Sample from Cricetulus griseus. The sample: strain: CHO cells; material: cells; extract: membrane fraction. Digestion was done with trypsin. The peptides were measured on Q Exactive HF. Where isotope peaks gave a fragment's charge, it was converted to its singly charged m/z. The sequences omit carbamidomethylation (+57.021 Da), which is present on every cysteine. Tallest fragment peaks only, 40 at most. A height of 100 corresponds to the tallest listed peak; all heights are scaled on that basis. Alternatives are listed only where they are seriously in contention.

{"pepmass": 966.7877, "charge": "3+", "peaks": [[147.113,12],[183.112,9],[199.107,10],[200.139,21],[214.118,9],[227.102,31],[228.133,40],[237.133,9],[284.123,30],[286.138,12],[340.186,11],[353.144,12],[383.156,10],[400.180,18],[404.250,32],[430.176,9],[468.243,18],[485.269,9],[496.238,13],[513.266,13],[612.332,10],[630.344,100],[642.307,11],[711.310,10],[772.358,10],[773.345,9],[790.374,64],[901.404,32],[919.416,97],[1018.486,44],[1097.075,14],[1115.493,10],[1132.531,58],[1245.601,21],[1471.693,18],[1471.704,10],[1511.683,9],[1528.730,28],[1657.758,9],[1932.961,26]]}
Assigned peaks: y1 at 147.11; int(PE-CO) at 199.11; int(IN-CO) at 200.14; int(NV) at 214.12; int(PE) at 227.10; int(IN) at 228.13; int(EGP) at 284.12; b3 at 286.14; int(PEL) at 340.19; b4-NH3 at 383.16; b4 at 400.18; y4 at 404.25; int(PSMN) at 430.18; a5 at 485.27; b5-NH3 at 496.24; b5 at 513.27; y6-H2O at 612.33; y6 at 630.34; b6 at 642.31; y7-H2O at 772.36; y7-NH3 at 773.35; y7 at 790.37; y8-H2O at 901.40; y8 at 919.42; y9 at 1018.49; y10-NH3 at 1115.49; y10 at 1132.53; y11 at 1245.60; y13 at 1471.70; y14 at 1528.73; y15 at 1657.76
Proposed peptide: GDINIEGPSMNIEGPELNVECPEGSLK
Posterior probability: 99%
Chemical formula: C121H196N32O46S2
Error: -0.4 ppm
Matched intensity: 86%
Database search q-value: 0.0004